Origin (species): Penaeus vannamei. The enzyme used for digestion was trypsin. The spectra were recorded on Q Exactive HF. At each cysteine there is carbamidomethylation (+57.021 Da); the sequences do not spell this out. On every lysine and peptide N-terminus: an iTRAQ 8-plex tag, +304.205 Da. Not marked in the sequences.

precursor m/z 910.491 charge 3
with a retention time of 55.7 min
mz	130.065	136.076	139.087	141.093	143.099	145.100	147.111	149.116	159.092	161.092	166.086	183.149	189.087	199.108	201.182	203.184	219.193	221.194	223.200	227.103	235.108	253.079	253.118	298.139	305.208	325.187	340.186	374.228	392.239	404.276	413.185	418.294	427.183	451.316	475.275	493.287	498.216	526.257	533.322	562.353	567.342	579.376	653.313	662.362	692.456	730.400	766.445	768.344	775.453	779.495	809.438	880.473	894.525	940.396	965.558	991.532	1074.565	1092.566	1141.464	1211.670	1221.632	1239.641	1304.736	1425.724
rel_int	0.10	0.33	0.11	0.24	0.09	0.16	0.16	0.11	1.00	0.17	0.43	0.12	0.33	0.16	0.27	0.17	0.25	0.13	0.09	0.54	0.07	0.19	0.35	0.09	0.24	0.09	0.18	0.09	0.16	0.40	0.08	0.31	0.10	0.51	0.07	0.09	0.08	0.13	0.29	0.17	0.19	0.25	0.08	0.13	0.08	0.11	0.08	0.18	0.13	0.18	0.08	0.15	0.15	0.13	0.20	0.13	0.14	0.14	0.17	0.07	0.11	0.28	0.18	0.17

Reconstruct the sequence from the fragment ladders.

The neutral mass of the precursor (m/z 910.491, 3+) is 2728.451 Da.

Reading the y ions from the C-terminus, with water plus a proton (19.018) as the start:
y1 451.316: +432.298 = K(+304.21)
y2 579.376: +128.060 = Q
y3 692.456: +113.080 = L/I
y4 779.495: +87.039 = S
y5 894.525: +115.030 = D
y6 965.558: +71.033 = A
y? 1304.736: +339.178 = an unresolved gap
Gap from the last y ion to MH+: 1424.72 = an unresolved gap

b series, reading in from the N-terminus, initial value a proton (1.007):
b1 418.294: +417.287 = L/I with the terminal +304.21
b2 533.322: +115.028 = maybe D
b3 662.362: +129.040 = E
b4 775.453: +113.091 = L/I
b6 991.532: +216.079 = perhaps D + T, or E + S (order unknown)
b7 1092.566: +101.034 = T
b8 1239.641: +147.075 = F
b9 1425.724: +186.083 = W

Partial sequence: L<gap 115.028>EL<gap 216.079>TFW<gap 339.178>ADSLQK. Read L as L or I.

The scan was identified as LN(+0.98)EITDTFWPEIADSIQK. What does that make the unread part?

N(+0.98) weighs 115.027, for the gap of 115.028.
TD weighs 216.075, for the gap of 216.079.
PEI weighs 339.179, for the gap of 339.178.
The whole peptide comes to 2728.442 Da, against 2728.451 measured.

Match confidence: confident, 99%
Peak assignments: 159.092 = imm W, 451.316 = y1, 418.294 = b1, 533.322 = b2, 1239.641 = b8, 579.376 = y2, 965.558 = y6, 1304.736 = y9, 340.186 = int. PEI, 779.495 = y4, 1425.724 = b9, 562.353 = y2-NH3, 894.525 = y5, 1092.566 = b7, 1074.565 = b7-H2O, 775.453 = b4, 662.362 = b3, 991.532 = b6, 1221.632 = b8-H2O, 692.456 = y3, 413.185 = int. WPE